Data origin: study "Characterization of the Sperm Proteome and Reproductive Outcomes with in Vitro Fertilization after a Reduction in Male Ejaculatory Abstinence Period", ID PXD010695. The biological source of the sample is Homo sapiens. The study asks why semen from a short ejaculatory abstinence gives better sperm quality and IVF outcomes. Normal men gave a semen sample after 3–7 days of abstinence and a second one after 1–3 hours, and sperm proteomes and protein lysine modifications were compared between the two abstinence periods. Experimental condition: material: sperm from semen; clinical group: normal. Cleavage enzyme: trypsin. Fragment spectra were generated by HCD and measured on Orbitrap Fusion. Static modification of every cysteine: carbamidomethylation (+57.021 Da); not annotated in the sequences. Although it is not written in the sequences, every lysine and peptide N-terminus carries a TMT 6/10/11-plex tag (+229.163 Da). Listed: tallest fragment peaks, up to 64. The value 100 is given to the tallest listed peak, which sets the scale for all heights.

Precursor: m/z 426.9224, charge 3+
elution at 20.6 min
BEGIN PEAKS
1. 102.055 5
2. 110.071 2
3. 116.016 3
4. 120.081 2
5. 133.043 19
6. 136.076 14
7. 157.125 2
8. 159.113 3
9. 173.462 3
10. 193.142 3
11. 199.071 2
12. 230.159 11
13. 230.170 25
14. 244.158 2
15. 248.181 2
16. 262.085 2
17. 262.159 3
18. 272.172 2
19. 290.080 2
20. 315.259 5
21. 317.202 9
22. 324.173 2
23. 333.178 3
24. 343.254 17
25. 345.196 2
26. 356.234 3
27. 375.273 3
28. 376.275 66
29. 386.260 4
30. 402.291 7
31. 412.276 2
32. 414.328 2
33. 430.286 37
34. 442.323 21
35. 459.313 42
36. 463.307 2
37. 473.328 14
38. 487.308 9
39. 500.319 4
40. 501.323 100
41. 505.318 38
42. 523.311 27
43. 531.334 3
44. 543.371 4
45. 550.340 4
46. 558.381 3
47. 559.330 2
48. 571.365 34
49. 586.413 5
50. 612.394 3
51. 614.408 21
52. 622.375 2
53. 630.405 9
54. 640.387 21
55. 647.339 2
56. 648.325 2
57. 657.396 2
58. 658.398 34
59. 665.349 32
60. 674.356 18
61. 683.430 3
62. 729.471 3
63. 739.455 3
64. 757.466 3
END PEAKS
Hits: {"SLAICEK": "99%"}
Modifications: only the fixed ones | Explained intensity: 55% | Bonds covered: 6 of 6 | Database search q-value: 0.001 | Protein match: Dynein axonemal heavy chain 17 (DNAH17, Q9UFH2) | Protein's organism: Homo sapiens | Observed mass: 1277.745 Da | Order not shown by the fragments: none
Identified fragments: imm. E (102.06) | imm. C(cam) (133.04) | tag ion (230.17) | y2-H2O²⁺ (244.16) | internal-CE-CO (262.09) | internal-CE (290.08) | b1 (317.20) | y3-H2O²⁺ (324.17) | y3²⁺ (333.18) | y1 (376.28) | a2 (402.29) | b2-H2O (412.28) | b2 (430.29) | a3 (473.33) | y2-H2O (487.31) | b3 (501.32) | y2 (505.32) | a4 (586.41) | b4 (614.41) | y3-H2O (647.34) | y3-NH3 (648.33) | y3 (665.35)
Likely co-fragmented peptide: LVESVM[+15.9949]K [z=3] - b2 (442.32) | y2 (523.31) | b3 (571.37) | y3 (622.38) | b4 (658.40) | b5 (757.47)